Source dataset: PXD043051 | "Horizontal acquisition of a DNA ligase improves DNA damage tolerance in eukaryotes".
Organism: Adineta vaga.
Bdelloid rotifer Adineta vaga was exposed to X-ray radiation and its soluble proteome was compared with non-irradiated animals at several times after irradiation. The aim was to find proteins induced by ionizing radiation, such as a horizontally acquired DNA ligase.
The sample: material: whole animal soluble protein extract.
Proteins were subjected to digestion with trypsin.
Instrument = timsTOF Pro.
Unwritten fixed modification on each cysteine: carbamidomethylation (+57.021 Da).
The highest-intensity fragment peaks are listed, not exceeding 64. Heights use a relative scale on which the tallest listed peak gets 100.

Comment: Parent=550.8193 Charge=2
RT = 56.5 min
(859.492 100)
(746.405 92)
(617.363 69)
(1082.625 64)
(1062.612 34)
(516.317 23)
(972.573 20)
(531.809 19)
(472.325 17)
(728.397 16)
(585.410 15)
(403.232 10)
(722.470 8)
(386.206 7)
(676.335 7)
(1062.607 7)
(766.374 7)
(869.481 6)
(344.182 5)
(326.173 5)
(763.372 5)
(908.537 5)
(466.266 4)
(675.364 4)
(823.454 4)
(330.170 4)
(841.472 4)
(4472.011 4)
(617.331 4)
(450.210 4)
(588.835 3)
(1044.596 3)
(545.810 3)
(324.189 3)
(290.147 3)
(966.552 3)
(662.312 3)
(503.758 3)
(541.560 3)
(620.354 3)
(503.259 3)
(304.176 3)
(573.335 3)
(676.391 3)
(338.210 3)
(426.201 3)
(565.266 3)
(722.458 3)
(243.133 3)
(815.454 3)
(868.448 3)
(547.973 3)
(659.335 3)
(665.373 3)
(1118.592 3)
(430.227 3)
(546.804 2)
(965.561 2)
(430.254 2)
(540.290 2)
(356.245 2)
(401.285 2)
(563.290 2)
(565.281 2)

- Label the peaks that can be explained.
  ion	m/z
y2	290.147
y3	403.232
y4	516.317
y5	617.363
y6	746.405
y7	859.492
y7^2	430.254
y8	972.573
y3-NH3	386.206
y6-H2O	728.397
y7-H2O	841.472
b3-NH3	338.210
b4-H2O	466.266
internal LE	243.133
internal LET-H2O	326.173
internal LET	344.182

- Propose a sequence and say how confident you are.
  1) QLLETIIDR [0.99]

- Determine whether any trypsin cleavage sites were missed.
  None were missed.

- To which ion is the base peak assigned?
  Assignment for m/z 859.492: y7, i.e. the last 7 residues (LETIIDR), charge 1+.

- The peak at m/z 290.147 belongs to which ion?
  m/z 290.147 corresponds to y2, i.e. the last 2 residues (DR), charge 1+.

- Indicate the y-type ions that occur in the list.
  y2, y3, y4, y5, y6, y7 and y8.